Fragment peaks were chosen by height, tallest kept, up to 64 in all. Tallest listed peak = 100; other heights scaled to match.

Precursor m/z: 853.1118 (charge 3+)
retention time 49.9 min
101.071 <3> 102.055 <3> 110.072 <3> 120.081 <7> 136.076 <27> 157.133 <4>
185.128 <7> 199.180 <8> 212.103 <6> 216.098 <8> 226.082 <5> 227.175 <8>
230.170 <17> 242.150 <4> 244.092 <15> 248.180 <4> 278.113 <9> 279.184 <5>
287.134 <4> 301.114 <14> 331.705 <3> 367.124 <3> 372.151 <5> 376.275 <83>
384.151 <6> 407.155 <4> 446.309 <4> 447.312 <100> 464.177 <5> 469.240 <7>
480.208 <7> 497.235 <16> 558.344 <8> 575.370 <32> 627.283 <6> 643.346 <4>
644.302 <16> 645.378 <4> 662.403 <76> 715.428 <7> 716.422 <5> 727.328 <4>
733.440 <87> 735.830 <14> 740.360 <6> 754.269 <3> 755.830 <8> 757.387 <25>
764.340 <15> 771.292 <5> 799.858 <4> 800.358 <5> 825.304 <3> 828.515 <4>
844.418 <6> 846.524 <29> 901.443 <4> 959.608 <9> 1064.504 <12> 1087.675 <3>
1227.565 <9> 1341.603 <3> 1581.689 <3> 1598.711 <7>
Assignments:
Q immonium	101.07
E immonium	102.06
F immonium	120.08
Y immonium	136.08
internal-AL-CO	157.13
internal-AL	185.13
internal-LI-CO	199.18
b2	212.10
internal-SQ	216.10
internal-NE-H2O	226.08
internal-LI	227.18
tag ion	230.17
internal-GAL	242.15
internal-NE	244.09
internal-YN	278.11
internal-ASQ	287.13
internal-NEG	301.11
y4 2+	331.71
b4-NH3	367.12
internal-NEGA	372.15
y1	376.28
b4	384.15
internal-YNE	407.16
y2	447.31
internal-YNEG	464.18
a5	469.24
b5-NH3	480.21
b5	497.24
y3-NH3	558.34
y3	575.37
b6-NH3	627.28
internal-PDGLFI	643.35
b6	644.30
y4-NH3	645.38
y4	662.40
y5-H2O	715.43
y5	733.44
b7-NH3	740.36
b7	757.39
y6-H2O	828.52
b8	844.42
y6	846.52
b9	901.44
y7	959.61
b10	1064.50
y9	1087.68
b11	1227.57
b12	1341.60
b15-NH3	1581.69
b15	1598.71
Best candidate: NPDGLFISGYYNEGALIASQAK[TMT6plex]
Assignment confidence: 99%
Other candidates: none in contention
Chemical formula: C113[13C]4H178N27[15N]O36
Calculated monoisotopic mass: 2556.3063 Da
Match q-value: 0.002
Residues whose order the peaks leave open: N1-P2, D3-G4, G14-A15

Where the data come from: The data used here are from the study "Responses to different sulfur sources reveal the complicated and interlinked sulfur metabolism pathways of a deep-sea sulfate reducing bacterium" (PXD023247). The sample was taken from Oceanidesulfovibrio marinus. Sample conditions: run type: fraction series; strain: CS1; material: cells. Protein cleavage by trypsin. Fragment spectra were generated by HCD and measured on Q Exactive Plus.